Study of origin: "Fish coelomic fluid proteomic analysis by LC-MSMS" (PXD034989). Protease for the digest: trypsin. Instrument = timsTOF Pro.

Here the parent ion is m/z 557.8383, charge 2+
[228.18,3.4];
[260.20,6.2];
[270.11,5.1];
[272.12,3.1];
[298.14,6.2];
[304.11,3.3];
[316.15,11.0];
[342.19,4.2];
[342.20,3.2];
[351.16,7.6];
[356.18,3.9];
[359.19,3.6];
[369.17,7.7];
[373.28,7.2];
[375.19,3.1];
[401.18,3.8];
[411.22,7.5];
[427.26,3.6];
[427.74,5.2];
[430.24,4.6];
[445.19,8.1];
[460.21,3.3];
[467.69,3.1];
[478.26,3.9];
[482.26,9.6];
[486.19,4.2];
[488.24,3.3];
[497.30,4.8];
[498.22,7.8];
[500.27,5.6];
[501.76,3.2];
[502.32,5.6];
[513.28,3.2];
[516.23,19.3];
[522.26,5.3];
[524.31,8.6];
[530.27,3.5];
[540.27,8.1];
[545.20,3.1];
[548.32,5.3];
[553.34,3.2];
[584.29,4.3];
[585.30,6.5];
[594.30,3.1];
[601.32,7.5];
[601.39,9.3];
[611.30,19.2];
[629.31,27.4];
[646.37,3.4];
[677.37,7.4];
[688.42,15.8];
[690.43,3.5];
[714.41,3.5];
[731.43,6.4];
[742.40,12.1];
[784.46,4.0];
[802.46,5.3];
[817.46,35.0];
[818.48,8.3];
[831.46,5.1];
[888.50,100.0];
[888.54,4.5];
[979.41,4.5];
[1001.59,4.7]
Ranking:
- LLAESVELIK (0.99)
PTMs: none
Intensity explained: 40%
Backbone bonds with an ion: 8 of 9
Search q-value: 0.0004
Peaks accounted for:
y2 260.20
internal-VEL 342.20
y3 373.28
b4 427.26
internal-ESVE 445.19
y4 502.32
y5 601.39
y6 688.42
b7 742.40
y7 817.46
y8 888.50
y9 1001.59